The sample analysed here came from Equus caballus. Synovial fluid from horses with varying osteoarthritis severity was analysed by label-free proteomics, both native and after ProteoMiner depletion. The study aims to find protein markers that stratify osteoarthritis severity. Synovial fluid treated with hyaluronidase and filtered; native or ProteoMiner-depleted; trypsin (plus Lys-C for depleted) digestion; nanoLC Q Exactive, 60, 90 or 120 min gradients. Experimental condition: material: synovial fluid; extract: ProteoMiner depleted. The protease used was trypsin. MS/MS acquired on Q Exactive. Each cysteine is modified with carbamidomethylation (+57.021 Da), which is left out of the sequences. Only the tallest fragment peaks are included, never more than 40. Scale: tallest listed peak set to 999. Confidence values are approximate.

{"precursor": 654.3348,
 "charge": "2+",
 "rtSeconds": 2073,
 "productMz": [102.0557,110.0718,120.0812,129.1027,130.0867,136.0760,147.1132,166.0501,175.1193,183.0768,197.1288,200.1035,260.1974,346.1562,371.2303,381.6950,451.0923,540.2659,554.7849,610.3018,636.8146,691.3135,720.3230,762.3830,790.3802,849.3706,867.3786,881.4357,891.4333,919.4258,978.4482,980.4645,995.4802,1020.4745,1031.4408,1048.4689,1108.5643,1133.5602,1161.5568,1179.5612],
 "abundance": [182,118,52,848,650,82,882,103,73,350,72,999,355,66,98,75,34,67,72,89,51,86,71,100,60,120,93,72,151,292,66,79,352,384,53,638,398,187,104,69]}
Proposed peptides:
1. AQINQNVEELK with a sodium ion in place of a proton (+21.982 Da) (unlocalised) - 0.90
Protein: Apolipoprotein A-IV (APOA4, F6RZ27)
Protein positions: 191-201
Precursor neutral mass: 1306.655 Da
Ions assigned:
102.0557: imm(E)
129.1027: y1-H2O
130.0867: y1-NH3
147.1132: y1
183.0768: b2-NH3
200.1035: b2
260.1974: y2
371.2303: y3-H2O
540.2659: y4
554.7849: y9++
610.3018: y10-NH3++
881.4357: y7
891.4333: a8
919.4258: b8
978.4482: y8-NH3
995.4802: y8
1020.4745: a9
1031.4408: b9-NH3
1048.4689: b9
1108.5643: y9
1133.5602: a10
1161.5568: b10